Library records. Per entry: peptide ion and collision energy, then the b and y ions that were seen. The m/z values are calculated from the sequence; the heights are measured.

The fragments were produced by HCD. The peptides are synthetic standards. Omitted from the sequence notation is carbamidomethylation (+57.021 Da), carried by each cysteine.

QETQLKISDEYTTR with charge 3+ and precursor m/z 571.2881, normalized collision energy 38
175.119 34 y1
189.111 1 y3²⁺
258.108 8 b2
270.642 2 y4²⁺
276.167 19 y2
359.156 11 b3
377.214 59 y3
487.215 3 b4
522.272 4 b9²⁺
540.278 70 y4
556.783 11 y9²⁺
600.299 4 b5
613.325 2 y10²⁺
669.320 67 y5
727.878 3 y12²⁺
728.394 2 b6
784.347 32 y6
871.379 100 y7
984.463 51 y8
1112.558 14 y9
1225.642 6 y10

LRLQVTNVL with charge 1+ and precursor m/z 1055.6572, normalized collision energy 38
270.192 39 b2
383.277 35 b3
511.335 12 b4
825.494 17 b7
942.573 100 y8

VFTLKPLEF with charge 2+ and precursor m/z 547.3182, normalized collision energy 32
166.086 65 y1
247.144 47 b2
295.129 14 y2
348.192 18 b3
505.266 100 y4
633.361 38 y5
746.445 19 y6
799.508 6 b7
847.492 74 y7
928.550 8 b8
994.561 18 y8

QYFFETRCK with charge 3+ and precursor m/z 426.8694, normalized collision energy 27
147.113 3 y1
232.126 1 y3²⁺
282.650 33 y4²⁺
292.129 2 b2
307.143 3 y2
347.171 18 y5²⁺
420.705 100 y6²⁺
439.198 1 b3
463.245 4 y3
486.732 1 b7²⁺
494.239 76 y7²⁺
564.292 23 y4
566.748 12 b8²⁺
575.771 7 y8²⁺
586.266 1 b4
693.335 25 y5
840.403 10 y6
987.472 1 y7

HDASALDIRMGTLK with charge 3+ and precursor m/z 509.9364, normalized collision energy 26
147.113 15 y1
253.093 14 b2
260.197 4 y2
324.130 3 b3
409.749 100 y7²⁺
411.162 1 b4
467.263 1 y8²⁺
482.199 3 b5
490.251 2 b9²⁺
523.805 1 y9²⁺
549.307 1 y5
559.324 2 y10²⁺
584.282 1 b11²⁺
595.283 2 b6
602.840 5 y11²⁺
634.806 12 b12²⁺
638.358 18 y12²⁺
691.348 13 b13²⁺
695.872 24 y13²⁺
710.310 42 b7
818.492 1 y7
933.519 2 y8
1046.603 1 y9

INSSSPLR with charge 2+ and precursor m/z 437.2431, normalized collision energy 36
175.119 47 y1
228.134 14 b2
280.164 2 y5²⁺
288.203 2 y2
315.166 2 b3
385.256 42 y3
472.288 22 y4
559.320 24 y5
646.352 100 y6
760.395 71 y7

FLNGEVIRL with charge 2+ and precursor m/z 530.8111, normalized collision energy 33
132.102 17 y1
261.160 14 b2
288.203 7 y2
375.203 4 b3
401.287 6 y3
500.355 7 y4
629.398 6 y5
686.420 29 y6
800.462 100 y7
913.547 7 y8

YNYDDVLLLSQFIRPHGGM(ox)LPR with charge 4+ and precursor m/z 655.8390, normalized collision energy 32
175.119 6 y1
278.114 33 b2
440.727 3 y8²⁺
518.777 10 y9²⁺
542.296 5 y14³⁺
575.319 16 y10²⁺
646.334 4 y6
648.853 26 y11²⁺
712.883 25 y12²⁺
756.399 100 y13²⁺
770.299 4 b6
783.393 4 y7
812.941 87 y14²⁺
869.483 61 y15²⁺
880.446 4 y8
883.383 11 b7
926.025 32 y16²⁺
1090.586 13 y19²⁺

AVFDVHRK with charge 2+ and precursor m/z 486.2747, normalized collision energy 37
147.113 79 y1
171.113 42 b2
270.174 22 y4²⁺
303.214 17 y2
318.181 2 b3
327.688 17 y5²⁺
401.222 46 y6²⁺
433.208 6 b4
440.273 44 y3
450.756 6 y7²⁺
539.341 73 y4
654.368 72 y5
801.437 100 y6
900.505 3 y7